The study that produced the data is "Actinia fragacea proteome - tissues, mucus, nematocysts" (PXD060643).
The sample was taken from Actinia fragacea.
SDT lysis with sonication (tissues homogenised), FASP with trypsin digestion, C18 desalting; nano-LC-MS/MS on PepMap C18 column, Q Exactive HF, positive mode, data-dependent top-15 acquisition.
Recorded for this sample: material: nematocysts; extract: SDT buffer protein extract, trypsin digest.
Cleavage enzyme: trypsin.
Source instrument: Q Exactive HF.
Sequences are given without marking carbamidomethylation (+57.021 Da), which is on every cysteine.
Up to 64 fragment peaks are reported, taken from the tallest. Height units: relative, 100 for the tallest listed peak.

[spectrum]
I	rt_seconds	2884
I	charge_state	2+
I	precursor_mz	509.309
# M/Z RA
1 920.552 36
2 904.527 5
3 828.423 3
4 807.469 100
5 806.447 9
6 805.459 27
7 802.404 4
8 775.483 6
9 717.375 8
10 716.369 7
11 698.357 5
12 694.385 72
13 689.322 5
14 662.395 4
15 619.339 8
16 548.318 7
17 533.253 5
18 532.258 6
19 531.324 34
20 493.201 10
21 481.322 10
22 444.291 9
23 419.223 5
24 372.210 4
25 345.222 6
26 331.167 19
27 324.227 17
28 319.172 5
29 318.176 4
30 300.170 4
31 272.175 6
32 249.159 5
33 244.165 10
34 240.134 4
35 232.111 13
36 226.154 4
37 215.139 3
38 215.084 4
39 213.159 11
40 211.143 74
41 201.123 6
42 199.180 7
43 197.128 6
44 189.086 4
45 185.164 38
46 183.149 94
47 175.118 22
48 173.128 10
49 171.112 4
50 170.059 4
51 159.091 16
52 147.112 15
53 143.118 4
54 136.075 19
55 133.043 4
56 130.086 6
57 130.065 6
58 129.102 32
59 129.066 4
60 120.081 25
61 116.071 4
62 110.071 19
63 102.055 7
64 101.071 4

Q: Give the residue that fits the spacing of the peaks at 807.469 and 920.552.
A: Gap: 113.083 | Match: leucine or isoleucine (L/I) | Residue mass: 113.084

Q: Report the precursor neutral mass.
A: The m/z less the proton mass (1.00728), all multiplied by 2, is 1016.603 Da.

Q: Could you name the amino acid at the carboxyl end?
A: R, arginine.

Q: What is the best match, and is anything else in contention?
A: {"PLLYSVVAR": 0.99}

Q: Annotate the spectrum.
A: 136.075 is immonium Y, 143.118 is internal VA-CO, 171.112 is internal VA, 175.118 is y1, 183.149 is a2, 211.143 is b2, 324.227 is b3, 345.222 is y3, 444.291 is y4, 531.324 is y5, 694.385 is y6, 807.469 is y7, 920.552 is y8

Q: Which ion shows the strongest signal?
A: That peak, m/z 807.469, is y7: the last 7 residues (LYSVVAR), charge 1+.

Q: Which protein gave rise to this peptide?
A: Vesicle-associated membrane protein 7 (LOC116297589, A0A6P8HZ94, Actinia tenebrosa), residues 2 to 10.